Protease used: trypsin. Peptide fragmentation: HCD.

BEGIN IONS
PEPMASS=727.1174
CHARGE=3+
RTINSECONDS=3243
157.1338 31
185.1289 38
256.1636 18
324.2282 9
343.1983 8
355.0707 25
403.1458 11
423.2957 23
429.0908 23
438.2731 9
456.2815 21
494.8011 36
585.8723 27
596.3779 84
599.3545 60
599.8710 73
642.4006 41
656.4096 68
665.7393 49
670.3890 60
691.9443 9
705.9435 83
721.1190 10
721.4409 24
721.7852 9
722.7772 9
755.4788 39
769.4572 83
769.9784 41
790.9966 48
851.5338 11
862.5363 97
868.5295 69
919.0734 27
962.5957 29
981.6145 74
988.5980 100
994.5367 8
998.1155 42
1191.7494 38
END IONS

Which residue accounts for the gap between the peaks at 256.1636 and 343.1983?
Subtraction gives 87.0347, which matches the residue mass of serine (S) (87.0320).

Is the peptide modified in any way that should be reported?
Modifications to report: none.

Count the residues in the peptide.
The peptide is 21 residues long.

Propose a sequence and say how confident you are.
1) ALASLGKPLHPLLVVAPNQLK [99%]

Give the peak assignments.
ion	m/z
a2	157.1338
b2	185.1289
b3	256.1636
PLL internal	324.2282
b4	343.1983
PLLV internal	423.2957
b5-H2O	438.2731
b5	456.2815
b10 2+	494.8011
y11 2+	596.3779
y5	599.3545
b12 2+	599.8710
b13 2+	656.4096
y19 3+	665.7393
y6	670.3890
b14 2+	705.9435
p-H2O 3+	721.1190
y13 2+	721.4409
b15 2+	755.4788
y7	769.4572
y14 2+	769.9784
b16 2+	790.9966
b9	851.5338
y16 2+	862.5363
y8	868.5295
y17 2+	919.0734
y18 2+	962.5957
y9	981.6145
b10	988.5980
y19 2+	998.1155
y11	1191.7494